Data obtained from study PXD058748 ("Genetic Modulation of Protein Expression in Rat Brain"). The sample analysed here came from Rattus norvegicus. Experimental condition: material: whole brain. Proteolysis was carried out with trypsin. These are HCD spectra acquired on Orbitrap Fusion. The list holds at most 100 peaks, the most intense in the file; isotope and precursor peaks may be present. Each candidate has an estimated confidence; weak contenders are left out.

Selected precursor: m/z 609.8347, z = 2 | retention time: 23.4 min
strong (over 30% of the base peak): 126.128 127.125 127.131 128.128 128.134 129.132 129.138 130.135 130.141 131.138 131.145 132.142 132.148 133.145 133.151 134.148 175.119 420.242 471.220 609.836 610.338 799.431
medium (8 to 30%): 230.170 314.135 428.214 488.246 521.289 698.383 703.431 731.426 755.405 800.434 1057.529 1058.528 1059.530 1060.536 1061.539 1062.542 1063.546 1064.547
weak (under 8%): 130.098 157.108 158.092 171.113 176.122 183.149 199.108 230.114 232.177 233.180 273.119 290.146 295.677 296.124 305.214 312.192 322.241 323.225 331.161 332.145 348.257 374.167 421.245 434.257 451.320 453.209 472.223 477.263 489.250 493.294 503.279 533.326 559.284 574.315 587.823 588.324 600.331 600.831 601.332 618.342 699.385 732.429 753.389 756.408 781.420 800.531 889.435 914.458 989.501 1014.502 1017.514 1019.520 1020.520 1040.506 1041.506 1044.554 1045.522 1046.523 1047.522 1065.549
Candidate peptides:
- (tmtpro)-DTPIPTDR, almost certain
Mods: a TMTpro tag on the N-terminus
Calculated mass: 1217.6577 Da
Precursor error: -2.3 ppm
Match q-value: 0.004
Fragment ions: 175.12 is y1; 609.84 is prec^2; 799.43 is y7; 128.13 is tag reporter; 130.14 is tag reporter; 133.15 is tag reporter; 132.15 is tag reporter; 129.14 is tag reporter; 130.14 is tag reporter; 129.13 is tag reporter; 127.13 is tag reporter; 133.15 is tag reporter; 126.13 is tag reporter; 131.15 is tag reporter; 131.14 is tag reporter; 127.13 is tag reporter; 128.13 is tag reporter; 132.14 is tag reporter; 134.15 is tag reporter; 420.24 is b1; 610.34 is prec^2 iso1; 471.22 is y4-17; 521.29 is b2; 731.43 is b4; 488.25 is y4; 800.43 is y7 iso1; 698.38 is y6; 703.43 is a4; 314.14 is internal PTD; 158.09 is y1-17; 273.12 is y2-17; 199.11 is internal TP; 290.15 is y2; 171.11 is internal TP-28; 781.42 is y7-18; 732.43 is b4 iso1; 305.21 is cleaved tag; 296.12 is internal PTD-18; 472.22 is y4-17 iso1; 493.29 is a2; 618.34 is b3; 374.17 is y3-17; 176.12 is y1 iso1; 600.33 is b3-18; 503.28 is b2-18; 489.25 is y4 iso1; 699.39 is y6 iso1; 312.19 is internal TPI; 1044.55 is b7; 157.11 is y1-18; 421.25 is b1 iso1